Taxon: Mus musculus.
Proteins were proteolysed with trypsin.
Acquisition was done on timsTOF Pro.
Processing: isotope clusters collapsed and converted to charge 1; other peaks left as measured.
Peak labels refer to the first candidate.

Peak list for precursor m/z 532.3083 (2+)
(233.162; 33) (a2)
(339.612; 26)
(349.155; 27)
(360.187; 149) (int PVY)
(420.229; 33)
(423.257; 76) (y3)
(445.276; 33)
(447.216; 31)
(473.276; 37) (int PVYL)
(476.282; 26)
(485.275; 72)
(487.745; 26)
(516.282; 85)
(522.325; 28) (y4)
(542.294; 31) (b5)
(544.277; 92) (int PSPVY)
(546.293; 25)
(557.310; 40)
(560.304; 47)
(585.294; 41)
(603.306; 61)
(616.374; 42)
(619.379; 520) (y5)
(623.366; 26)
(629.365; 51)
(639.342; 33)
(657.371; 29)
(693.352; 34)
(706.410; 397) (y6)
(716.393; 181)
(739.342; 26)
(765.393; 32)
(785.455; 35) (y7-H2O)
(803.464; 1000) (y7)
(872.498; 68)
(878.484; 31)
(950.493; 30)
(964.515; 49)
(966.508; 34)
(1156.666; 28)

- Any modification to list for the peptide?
  Modifications to report: none.

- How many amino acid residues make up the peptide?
  9 residues in total.

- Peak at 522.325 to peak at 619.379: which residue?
  Gap 97.054: proline (P), residue mass 97.053.

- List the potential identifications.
  FLPSPVYLK (99%)

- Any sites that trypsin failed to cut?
  Count: 0.